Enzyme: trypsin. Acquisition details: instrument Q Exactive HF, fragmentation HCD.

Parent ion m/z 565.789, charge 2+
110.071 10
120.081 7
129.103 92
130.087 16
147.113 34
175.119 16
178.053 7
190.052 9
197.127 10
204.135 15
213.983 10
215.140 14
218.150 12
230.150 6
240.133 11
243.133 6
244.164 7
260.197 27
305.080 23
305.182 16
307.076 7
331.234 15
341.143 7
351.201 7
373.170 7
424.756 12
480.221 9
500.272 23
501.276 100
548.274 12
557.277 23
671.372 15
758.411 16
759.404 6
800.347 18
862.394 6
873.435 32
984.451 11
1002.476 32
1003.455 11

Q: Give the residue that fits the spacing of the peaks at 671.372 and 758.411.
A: Observed 87.039, residue mass 87.032, matched to serine (S).

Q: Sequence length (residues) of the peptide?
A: 10 residues.

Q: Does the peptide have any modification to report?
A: No, none.

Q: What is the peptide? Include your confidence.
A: KEDSPQDLAK [0.99]

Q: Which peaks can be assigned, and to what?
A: y1-H2O 129.10; y1 147.11; y8 873.44; y9 1002.48; parent-NH3++ 557.28; b7 800.35; y7 758.41; y1-NH3 130.09; y3 331.23; y6 671.37; y2 218.15; b2-H2O 240.13; internal PQD 341.14; b3 373.17; a2 230.15